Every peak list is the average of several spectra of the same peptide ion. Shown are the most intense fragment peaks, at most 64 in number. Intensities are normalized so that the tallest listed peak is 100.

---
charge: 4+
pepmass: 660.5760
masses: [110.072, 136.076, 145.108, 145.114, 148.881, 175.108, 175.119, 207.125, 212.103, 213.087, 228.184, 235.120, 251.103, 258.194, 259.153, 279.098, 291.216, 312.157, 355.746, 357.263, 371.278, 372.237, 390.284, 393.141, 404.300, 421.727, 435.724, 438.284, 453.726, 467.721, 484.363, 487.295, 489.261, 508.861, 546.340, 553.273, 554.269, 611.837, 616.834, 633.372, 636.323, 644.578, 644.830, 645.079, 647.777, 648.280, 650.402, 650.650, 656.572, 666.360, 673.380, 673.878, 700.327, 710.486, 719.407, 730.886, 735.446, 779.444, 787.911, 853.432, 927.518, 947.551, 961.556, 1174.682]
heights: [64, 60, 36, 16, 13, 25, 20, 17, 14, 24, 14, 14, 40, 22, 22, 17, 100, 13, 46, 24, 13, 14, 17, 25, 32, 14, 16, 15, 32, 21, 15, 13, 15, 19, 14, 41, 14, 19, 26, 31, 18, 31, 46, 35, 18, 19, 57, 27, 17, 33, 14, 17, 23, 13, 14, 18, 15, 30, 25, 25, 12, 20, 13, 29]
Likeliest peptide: (+144.10)-FNM(+15.99)FPHMNDIMEFDK(+144.10)FK(+144.10)
Confidence: confident
Explained intensity: 39%; Backbone bonds with an ion: 9 of 16
Fragment annotation:
imm(H) 110.072
whole tag 145.108
y1 291.216
y3²⁺ 355.746
y2 438.284
b6²⁺ 467.721
b3-CH4SO 489.261
y7²⁺ 616.834
b4-CH4SO 636.323
precursor-CH4SO⁴⁺ 644.578
precursor-CH4SO⁴⁺ M+1 644.830
precursor-CH4SO⁴⁺ M+2 645.079
b9²⁺ 647.777
b9²⁺ M+1 648.280
y8²⁺ 673.380
y8²⁺ M+1 673.878
b4 700.327
y3 710.486
y9²⁺ 730.886
y10²⁺ 787.911
y11²⁺ 853.432

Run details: The sample under study is from Plasmodium falciparum. Peptides were fragmented with HCD.